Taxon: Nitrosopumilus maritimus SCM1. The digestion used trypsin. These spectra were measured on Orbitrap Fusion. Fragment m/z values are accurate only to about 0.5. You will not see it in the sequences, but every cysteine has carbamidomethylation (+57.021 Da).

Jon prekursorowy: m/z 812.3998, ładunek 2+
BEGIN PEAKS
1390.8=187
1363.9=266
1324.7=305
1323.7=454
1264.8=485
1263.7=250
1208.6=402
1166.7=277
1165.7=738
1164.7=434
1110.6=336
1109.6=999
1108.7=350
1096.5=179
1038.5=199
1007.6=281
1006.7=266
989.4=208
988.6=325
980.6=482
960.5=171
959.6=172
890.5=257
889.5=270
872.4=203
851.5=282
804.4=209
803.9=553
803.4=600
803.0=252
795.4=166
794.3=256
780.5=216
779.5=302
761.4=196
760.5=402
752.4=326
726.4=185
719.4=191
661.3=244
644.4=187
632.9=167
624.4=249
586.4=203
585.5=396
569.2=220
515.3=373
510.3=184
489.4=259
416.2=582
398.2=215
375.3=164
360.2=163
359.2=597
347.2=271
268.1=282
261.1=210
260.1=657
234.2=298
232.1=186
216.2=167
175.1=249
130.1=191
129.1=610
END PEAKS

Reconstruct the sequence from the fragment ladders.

The precursor at m/z 812.3998 with charge 2+ has a neutral mass of 1622.785 Da.

y ladder as read from the C-terminus, with water plus a proton (19.018) as the base:
y2 234.2: +215.2 = a gap that may be K/Q + S, or N + T (this step gives no order)
y3 347.2: +113.0 = L/I
y4 510.3: +163.1 = Y
y5 624.4: +114.1 = N
y6 752.4: +128.0 = K/Q
y7 851.5: +99.1 = V
y8 980.6: +129.1 = E
y9 1109.6: +129.0 = E
y10 1208.6: +99.0 = V
y11 1323.7: +115.1 = D
MH+ exceeds the last y ion by 300.1, corresponding to a gap that may be H + Y, or N + W (this step gives no order)

b series, read from the N-terminus, beginning at a proton (1.007):
b(n) 416.2: +415.2 = an open gap
b(n) 515.3: +99.1 = V
b(n) 644.4: +129.1 = E
b(n) 872.4: +228.0 = a gap that may be D + L/I, or E + V, or M + P, or N + N (this step gives no order)
b(n) 1390.8: +518.4 = an open gap
Spacing between the final b ion and MH+ minus water: 215.0 = a gap that may be K/Q + S, or N + T (this step gives no order)

Reading, N- to C-terminus: <gap 300.1>DVEEV(K/Q)NYL<gap 215.2> (unresolved stretches are given as masses). Any L could be I.

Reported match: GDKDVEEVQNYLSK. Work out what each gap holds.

GDK accounts for the 300.1 gap (calc. 300.143).
SK accounts for the 215.2 gap (calc. 215.127).
The whole peptide comes to 1622.779 Da, against 1622.785 measured.

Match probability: 0.99
Peaks accounted for: y1-H2O 129.1, y2-H2O 216.2, y2 234.2, y3 347.2, b4-H2O 398.2, b4 416.2, y4 510.3, b5 515.3, y5 624.4, b6 644.4, y12++ 726.4, y6 752.4, prec-H2O++ 803.4, y7 851.5, b8 872.4, y8 980.6, b10-H2O 1096.5, y9 1109.6, y9 iso1 1110.6, y10 1208.6, y11 1323.7, y11 iso1 1324.7, b12 1390.8